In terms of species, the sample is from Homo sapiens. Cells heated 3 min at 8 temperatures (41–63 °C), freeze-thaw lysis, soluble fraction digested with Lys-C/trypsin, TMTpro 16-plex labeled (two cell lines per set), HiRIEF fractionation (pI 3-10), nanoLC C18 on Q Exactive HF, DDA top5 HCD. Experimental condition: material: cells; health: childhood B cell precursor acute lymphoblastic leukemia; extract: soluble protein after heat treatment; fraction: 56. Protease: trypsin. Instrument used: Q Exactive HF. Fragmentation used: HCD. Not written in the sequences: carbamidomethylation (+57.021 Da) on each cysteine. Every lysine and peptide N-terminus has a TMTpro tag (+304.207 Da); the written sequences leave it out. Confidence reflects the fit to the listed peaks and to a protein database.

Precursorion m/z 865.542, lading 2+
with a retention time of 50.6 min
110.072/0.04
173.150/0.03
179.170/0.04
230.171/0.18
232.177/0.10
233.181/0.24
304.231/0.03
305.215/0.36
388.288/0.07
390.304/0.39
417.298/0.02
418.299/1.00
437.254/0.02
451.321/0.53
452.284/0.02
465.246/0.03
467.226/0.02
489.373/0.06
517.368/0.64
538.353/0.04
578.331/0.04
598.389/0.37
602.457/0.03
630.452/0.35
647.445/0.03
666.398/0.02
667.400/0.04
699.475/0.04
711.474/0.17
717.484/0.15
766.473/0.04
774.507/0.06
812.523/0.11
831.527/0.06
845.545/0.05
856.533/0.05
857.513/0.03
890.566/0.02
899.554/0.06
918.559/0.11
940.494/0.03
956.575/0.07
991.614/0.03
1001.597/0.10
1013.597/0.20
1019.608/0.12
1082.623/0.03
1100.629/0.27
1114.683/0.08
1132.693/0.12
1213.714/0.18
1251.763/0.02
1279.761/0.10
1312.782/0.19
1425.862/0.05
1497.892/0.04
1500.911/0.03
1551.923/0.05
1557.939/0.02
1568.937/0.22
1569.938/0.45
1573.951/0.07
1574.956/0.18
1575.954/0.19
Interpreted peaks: [(451.321, "y1 +K"), (598.389, "y2 +F"), (711.474, "y3 +L"), (812.523, "y4 +T"), (899.554, "y5 +S"), (956.575, "y6 +G"), (1013.597, "y7 +G"), (1100.629, "y8 +S"), (1213.714, "y9 +L"), (1312.782, "y10 +V"), (418.299, "b1 +I"), (517.368, "b2 +V"), (630.452, "b3 +L"), (717.484, "b4 +S"), (774.507, "b5 +G"), (831.527, "b6 +G"), (918.559, "b7 +S"), (1019.608, "b8 +T"), (1132.693, "b9 +L"), (1279.761, "b10 +F"), (1082.623, "y8-H2O"), (699.475, "b4-H2O"), (1001.597, "b8-H2O"), (1114.683, "b9-H2O"), (390.304, "a1"), (489.373, "a2"), (602.457, "a3"), (890.566, "a7"), (991.614, "a8"), (1251.763, "a10"), (856.533, "p-H2O++"), (305.215, "cleaved tag")]
Best hit: IVLSGGSTLFK
Estimated probability: 0.99
Other contenders: none
Mods: only the fixed ones; Formula: C68[13C]14H138N14[15N]4O21; Share of listed intensity explained: 71%; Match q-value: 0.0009; Neutral mass: 1729.069 Da